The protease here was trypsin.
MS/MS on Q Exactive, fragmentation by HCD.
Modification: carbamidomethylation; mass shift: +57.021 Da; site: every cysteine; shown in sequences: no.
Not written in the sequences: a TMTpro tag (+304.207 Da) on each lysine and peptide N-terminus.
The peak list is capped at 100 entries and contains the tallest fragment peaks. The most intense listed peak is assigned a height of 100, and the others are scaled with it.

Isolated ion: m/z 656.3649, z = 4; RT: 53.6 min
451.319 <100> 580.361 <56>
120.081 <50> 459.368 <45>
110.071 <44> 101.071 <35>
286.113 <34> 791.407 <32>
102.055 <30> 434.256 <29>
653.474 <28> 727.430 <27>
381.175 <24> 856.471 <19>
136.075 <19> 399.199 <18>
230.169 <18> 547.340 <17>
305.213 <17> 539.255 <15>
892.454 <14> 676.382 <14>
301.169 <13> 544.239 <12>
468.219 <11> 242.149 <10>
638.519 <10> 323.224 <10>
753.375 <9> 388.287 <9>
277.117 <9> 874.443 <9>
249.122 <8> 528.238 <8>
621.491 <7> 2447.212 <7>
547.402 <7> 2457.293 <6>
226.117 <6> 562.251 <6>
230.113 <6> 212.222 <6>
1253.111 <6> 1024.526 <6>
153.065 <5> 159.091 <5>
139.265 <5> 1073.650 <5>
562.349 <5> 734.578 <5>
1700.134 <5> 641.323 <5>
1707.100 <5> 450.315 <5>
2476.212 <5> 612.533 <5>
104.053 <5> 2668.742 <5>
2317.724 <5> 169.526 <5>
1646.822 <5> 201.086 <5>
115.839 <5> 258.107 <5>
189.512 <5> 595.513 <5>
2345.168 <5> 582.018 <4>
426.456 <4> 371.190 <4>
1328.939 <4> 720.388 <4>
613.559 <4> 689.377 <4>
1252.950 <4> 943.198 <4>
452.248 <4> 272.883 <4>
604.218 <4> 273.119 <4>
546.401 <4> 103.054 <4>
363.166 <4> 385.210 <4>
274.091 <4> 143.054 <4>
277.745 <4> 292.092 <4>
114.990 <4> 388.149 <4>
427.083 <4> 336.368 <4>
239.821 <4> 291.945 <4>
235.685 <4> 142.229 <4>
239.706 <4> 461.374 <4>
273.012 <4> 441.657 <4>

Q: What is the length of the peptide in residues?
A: The peptide is 16 residues long.

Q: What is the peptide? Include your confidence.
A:
  ELEDTLQVRHIQEFEK (prob. 0.99)

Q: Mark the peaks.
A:
* 451.32 = y1
* 580.36 = y2
* 120.08 = immonium F
* 110.07 = immonium H
* 101.07 = immonium Q
* 791.41 = b4
* 102.06 = immonium E
* 434.26 = b1
* 727.43 = y3
* 856.47 = y4
* 547.34 = b2
* 305.21 = whole tag
* 892.45 = b5
* 676.38 = b3
* 874.44 = b5-H2O
* 562.35 = y2-H2O
* 371.19 = internal IQE

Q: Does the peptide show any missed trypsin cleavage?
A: The enzyme failed to cut after R9, giving a count of 1.